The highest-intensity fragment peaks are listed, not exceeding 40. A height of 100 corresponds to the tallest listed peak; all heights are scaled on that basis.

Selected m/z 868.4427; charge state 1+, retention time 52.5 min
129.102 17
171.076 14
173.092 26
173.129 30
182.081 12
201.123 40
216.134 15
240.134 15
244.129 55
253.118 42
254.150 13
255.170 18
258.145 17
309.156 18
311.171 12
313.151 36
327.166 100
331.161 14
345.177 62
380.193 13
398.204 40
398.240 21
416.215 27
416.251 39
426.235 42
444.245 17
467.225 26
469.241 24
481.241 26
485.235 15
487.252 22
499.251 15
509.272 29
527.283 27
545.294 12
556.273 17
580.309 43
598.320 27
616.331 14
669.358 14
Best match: SISGVTAAY
Confidence in the match: secure, 98%
Alternative assignments: none
Modifications: none | Formula: C38H61N9O14 | Monoisotopic mass: 867.4338 Da | Precursor mass error: +1.9 ppm | Share of listed intensity explained: 55% | Backbone bonds with an ion: 6 of 8 | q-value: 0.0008 | Measured neutral mass: 867.435 Da | Residues whose order the peaks leave open: S1-I2, S3-G4
Peaks accounted for: 182.081 is y1; 253.118 is y2; 201.123 is b2; 345.177 is b4; 444.245 is b5; 545.294 is b6; 616.331 is b7; 327.166 is b4-18; 426.235 is b5-18; 527.283 is b6-18; 598.320 is b7-18; 669.358 is b8-18; 173.129 is a2; 416.251 is a5; 173.092 is internal TA; 240.134 is internal ISG-18; 244.129 is internal SGV; 258.145 is internal ISG

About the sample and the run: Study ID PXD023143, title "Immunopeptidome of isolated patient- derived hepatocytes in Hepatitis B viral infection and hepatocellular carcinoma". The sample was prepared from Homo sapiens. The study maps HLA class I peptides presented by primary hepatocytes isolated from liver tissue of patients with HBV infection and/or hepatocellular carcinoma, to find HBV-derived and tumour-associated antigen peptides for immunotherapy. Hepatocytes from tumour-free and tumour tissues were isolated without perfusion, HLA-I complexes were immunoprecipitated, and the eluted peptides were identified by LC-MS/MS. Conditions of this sample: extract: HLA-I bound peptides (immunoprecipitation). These are peptides measured without any protease digest. Which instrument and fragmentation? Orbitrap Fusion Lumos and HCD.